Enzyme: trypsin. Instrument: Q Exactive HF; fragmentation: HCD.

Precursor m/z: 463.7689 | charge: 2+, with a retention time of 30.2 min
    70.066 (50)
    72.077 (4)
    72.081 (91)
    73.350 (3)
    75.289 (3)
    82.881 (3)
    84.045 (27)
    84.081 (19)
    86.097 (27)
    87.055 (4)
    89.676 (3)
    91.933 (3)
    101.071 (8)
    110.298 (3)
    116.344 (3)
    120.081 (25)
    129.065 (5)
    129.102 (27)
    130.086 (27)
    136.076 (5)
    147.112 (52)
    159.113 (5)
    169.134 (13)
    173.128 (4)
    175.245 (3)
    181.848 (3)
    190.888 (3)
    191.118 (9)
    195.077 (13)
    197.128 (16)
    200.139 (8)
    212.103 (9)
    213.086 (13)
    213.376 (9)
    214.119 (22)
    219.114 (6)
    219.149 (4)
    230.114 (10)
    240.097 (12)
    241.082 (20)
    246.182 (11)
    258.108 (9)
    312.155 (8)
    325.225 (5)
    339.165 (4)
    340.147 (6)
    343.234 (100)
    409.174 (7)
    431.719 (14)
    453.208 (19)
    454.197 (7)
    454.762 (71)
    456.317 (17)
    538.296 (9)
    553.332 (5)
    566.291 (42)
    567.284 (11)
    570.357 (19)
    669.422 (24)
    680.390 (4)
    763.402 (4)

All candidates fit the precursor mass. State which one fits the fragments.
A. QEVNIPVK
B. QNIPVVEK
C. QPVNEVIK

A.

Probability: 0.99
Peak assignments:
70.066,imm P
72.081,imm V
84.045,imm E-H2O
84.081,imm K-NH3
86.097,imm L/I
87.055,imm N
101.071,a1
129.102,y1-H2O
130.086,y1-NH3
147.112,y1
169.134,internal PV-CO
197.128,internal PV
214.119,internal VN
230.114,a2
240.097,b2-H2O
241.082,b2-NH3
246.182,y2
258.108,b2
325.225,y3-H2O
339.165,b3-H2O
340.147,b3-NH3
343.234,y3
453.208,b4-H2O
454.197,b4-NH3
454.762,precursor-H2O 2+
456.317,y4
553.332,y5-NH3
566.291,b5-H2O
570.357,y5
669.422,y6
763.402,b7-NH3